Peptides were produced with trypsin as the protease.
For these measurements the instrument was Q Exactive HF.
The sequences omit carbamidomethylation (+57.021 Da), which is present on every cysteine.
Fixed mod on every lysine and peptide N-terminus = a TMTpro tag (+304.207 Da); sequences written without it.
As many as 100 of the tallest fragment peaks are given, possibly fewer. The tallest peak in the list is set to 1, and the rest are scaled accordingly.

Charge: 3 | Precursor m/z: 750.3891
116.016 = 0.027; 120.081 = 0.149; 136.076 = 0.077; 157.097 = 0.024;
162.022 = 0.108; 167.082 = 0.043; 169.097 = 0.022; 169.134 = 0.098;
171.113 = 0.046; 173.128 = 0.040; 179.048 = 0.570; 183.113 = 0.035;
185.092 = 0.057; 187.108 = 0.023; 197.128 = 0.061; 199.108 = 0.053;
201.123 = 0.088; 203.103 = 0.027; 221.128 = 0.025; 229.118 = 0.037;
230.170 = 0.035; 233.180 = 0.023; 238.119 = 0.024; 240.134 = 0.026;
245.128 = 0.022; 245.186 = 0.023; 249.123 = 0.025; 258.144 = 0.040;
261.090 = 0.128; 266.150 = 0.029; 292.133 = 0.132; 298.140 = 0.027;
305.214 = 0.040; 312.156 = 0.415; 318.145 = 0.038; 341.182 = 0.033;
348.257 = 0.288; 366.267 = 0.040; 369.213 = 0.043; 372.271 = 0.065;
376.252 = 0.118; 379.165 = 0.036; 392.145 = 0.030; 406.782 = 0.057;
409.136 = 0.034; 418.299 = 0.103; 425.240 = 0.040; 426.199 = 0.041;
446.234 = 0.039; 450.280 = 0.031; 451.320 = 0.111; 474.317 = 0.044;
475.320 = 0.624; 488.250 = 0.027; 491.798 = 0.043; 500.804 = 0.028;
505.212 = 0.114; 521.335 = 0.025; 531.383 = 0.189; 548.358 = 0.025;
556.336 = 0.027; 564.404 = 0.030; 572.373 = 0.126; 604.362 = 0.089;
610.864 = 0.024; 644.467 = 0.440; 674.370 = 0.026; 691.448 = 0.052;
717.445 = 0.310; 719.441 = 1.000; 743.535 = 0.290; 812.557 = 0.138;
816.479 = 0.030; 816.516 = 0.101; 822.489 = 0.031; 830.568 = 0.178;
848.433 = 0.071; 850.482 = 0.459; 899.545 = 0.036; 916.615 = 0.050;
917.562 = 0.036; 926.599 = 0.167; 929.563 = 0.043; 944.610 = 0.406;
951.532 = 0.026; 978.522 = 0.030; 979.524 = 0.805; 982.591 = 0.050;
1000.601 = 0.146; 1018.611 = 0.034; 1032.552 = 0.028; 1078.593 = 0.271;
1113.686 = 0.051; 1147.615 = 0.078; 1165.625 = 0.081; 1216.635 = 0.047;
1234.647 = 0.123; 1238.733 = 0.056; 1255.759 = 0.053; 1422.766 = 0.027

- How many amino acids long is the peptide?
  It contains 18 residues.

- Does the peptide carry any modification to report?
  No.

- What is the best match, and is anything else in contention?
  AVPFMEVSSLGVTTFSLC, near certain, 99%

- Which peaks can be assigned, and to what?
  {"imm(F)": 120.081, "int(GV)": 157.097, "int(VS-H2O)": 169.097, "int(VP-CO)": 169.134, "int(LG)": 171.113, "int(SL-CO)": 173.128, "y1": 179.048, "int(SL-H2O)": 183.113, "int(TT-H2O)": 185.092, "int(VS)": 187.108, "int(VP)": 197.128, "int(SL)": 201.123, "int(TT)": 203.103, "int(TF-CO)": 221.128, "int(EV)": 229.118, "int(SLG-H2O)": 240.134, "int(PF)": 245.128, "int(TF)": 249.123, "int(SLG)": 258.144, "int(ME)": 261.090, "y2": 292.133, "intact tag": 305.214, "a1": 348.257, "b1": 376.252, "y3": 379.165, "b2": 475.320, "int(PFME)": 505.212, "b3": 572.373, "a4": 691.448, "b4": 719.441, "a5": 822.489, "b5": 850.482, "a6": 951.532, "b6": 979.524, "b7": 1078.593, "b8-H2O": 1147.615, "b8": 1165.625, "b9-H2O": 1234.647, "b11": 1422.766}

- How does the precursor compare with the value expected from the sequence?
  Against the calculated m/z of 750.3887, the error is +0.5 ppm.

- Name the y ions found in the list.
  y1, y2 and y3.

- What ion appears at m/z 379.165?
  That's y3 at m/z 379.165, in other words the last 3 residues (SLC), charge 1+.

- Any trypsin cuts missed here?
  None present.